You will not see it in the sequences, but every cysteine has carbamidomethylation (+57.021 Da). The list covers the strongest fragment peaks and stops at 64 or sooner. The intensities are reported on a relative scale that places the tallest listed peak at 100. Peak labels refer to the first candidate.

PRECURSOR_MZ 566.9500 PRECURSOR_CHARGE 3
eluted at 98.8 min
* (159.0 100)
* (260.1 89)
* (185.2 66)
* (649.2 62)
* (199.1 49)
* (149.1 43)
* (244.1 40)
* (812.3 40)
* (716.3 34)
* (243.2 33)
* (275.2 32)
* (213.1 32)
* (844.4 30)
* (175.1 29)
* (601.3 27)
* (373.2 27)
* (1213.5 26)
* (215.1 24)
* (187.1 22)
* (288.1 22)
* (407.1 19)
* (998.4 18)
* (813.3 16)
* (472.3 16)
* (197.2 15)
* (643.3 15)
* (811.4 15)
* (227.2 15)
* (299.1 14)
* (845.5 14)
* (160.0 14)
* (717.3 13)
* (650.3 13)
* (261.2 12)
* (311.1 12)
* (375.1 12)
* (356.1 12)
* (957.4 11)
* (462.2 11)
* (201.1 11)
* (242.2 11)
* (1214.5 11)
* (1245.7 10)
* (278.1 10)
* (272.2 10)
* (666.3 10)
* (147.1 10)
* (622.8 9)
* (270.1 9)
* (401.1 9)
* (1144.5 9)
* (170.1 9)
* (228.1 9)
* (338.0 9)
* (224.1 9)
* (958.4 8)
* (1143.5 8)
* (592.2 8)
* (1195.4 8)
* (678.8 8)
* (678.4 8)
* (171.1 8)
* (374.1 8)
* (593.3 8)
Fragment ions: 159.0 immonium W; 260.1 b2; 649.2 y6; 812.3 y7; 275.2 y2; 373.2 b3; 1213.5 y11; 407.1 y7 2+; 998.4 y8; 813.3 y7 isotope; 650.3 y6 isotope; 356.1 b3-NH3; 1214.5 y11 isotope; 147.1 y1; 592.2 y5; 374.1 b3 isotope
Peptide call: MQLIGGTWYGGEMKK
Confidence in the match: 99%
Modified residues: none; Formula: C76H119N19O21S2; Share of listed intensity explained: 37%; Source protein: Phosphoenolpyruvate carboxykinase (ATP) (pckA, Q8X733); Residues: 199-213; Organism: Escherichia coli; Neutral mass: 1697.828 Da; Order taken from the database: M1-Q2, G5-T7, G11-M13

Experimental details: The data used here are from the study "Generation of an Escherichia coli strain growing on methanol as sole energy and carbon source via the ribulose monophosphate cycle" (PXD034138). Organism of origin: Escherichia coli. Peptides were generated by digestion with trypsin. Measurements were performed with Orbitrap Fusion Lumos as the instrument. MS2 resolution: low (0.5 m/z tolerance).